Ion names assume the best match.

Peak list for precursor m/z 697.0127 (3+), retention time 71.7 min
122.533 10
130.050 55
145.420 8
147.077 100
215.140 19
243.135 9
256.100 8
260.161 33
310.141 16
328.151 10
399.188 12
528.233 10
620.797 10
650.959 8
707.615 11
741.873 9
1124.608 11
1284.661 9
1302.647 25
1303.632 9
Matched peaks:
147.077  y1
260.161  y2
243.135  b2
1302.647  b12
130.050  y1-17
1124.608  b11-64
1284.661  b12-18
741.873  b14-18^2+
215.140  a2
310.141  internal-PTE-18
328.151  internal-PTE
399.188  internal-PTEA
528.233  internal-PTEAE
Rank 1: ELGTVM[+15.9949]RSLGQNPTEAELQ (tentative, 60%)
Precursor neutral mass: 2088.016 Da

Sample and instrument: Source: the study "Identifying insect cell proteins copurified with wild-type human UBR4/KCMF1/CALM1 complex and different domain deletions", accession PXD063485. Biological source: Trichoplusia ni. The sample: strain: High Five cells; material: purified recombinant human UBR4/KCMF1/CALM1 complex with copurified insect proteins; extract: HisTrap affinity and size-exclusion purification. Proteolytic enzyme: Asp-N. MS/MS on Orbitrap Exploris 480, fragmentation by HCD.